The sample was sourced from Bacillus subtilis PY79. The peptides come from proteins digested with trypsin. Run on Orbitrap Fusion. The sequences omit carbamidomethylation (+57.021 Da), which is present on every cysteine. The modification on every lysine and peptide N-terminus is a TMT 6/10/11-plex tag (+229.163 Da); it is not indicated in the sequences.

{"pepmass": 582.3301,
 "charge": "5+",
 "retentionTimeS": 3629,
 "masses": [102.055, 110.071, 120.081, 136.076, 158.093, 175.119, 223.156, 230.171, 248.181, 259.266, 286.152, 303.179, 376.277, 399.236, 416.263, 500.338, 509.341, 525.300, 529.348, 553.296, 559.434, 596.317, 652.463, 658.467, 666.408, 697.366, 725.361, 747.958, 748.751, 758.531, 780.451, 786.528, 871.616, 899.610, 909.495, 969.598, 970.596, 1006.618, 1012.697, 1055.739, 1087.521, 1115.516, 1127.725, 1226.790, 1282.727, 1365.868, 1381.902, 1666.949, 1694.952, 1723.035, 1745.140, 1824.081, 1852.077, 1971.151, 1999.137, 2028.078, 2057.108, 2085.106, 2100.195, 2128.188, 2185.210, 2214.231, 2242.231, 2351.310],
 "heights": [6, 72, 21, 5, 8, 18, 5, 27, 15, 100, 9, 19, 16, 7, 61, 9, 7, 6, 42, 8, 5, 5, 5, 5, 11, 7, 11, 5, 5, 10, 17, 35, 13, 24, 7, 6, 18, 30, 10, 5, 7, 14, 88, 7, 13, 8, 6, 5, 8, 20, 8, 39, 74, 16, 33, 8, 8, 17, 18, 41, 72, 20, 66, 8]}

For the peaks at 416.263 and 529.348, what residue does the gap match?
A difference of 113.085 is observed; it matches leucine or isoleucine (L/I), residue mass 113.084.

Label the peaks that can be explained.
  175.12 y1 +R
  303.18 y3 +GA
  416.26 y4 +L
  529.35 y5 +I
  666.41 y6 +H
  780.45 y8 +GG
  909.50 y9 +E
  658.47 b2 +KA
  786.53 b3 +Q
  899.61 b4 +L
  1012.70 b5 +I
  1127.73 b6 +D
  1226.79 b7 +V
  1723.04 b11
  1852.08 b12 +E
  1999.14 b13 +F
  2128.19 b14 +E
  2185.21 b15 +G
  2242.23 b16 +G
  158.09 y1-NH3
  286.15 y3-NH3
  399.24 y4-NH3
  1365.87 b8-NH3
  747.96 b9-NH3++
  559.43 a1
  758.53 a3
  871.62 a4
  1824.08 a12
  1971.15 a13
  2100.20 a14
  2214.23 a16
  102.06 E immonium
  110.07 H immonium
  120.08 F immonium
  230.17 whole tag

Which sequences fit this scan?
KAQLIDVREPNEFEGGHILGAR (confidence 0.99)

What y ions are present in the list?
y1, y3, y4, y5, y6, y8 and y9.